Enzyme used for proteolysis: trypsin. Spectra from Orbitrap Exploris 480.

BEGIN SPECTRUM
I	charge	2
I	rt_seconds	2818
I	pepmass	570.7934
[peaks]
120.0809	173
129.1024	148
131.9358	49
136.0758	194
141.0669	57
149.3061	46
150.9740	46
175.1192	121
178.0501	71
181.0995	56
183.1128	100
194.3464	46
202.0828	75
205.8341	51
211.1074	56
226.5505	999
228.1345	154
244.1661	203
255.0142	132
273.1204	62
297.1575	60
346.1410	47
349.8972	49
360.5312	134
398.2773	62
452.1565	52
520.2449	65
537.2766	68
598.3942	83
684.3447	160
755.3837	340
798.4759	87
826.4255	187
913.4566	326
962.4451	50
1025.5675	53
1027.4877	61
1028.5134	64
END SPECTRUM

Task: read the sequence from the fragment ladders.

Taking the precursor at m/z 570.7934 with its charge of 2+, we get a neutral mass of 1139.572 Da.

Start at 19.018 (water plus a proton) and follow the y series from the C-terminus:
y1 175.1192: +156.1014 = R
y 537.2766: +362.1574 = a stretch that the mass alone does not identify
y 684.3447: +147.0681 = F
y 755.3837: +71.0390 = A
y 826.4255: +71.0418 = A
y 913.4566: +87.0311 = S
y 1027.4877: +114.0311 = N
Remaining mass between the last y ion and MH+: 113.09 = L/I

Reading, N- to C-terminus: LNSAAF<gap 362.1574>R (unresolved stretches are given as masses). Each L may be isoleucine.

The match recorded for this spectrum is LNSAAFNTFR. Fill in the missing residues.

Gap 362.1574 -> NTF (362.159)
Whole peptide: calculated 1139.572 Da, measured 1139.572.

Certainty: near certain
Fragment matches: 755.3837 y_6, 913.4566 y_8, 826.4255 y_7, 120.0809 imm F, 684.3447 y_5, 228.1345 b_2, 175.1192 y_1, 537.2766 y_4, 520.2449 y_4-NH3, 273.1204 NSA internal, 1027.4877 y_9, 297.1575 b_3-H2O, 211.1074 b_2-NH3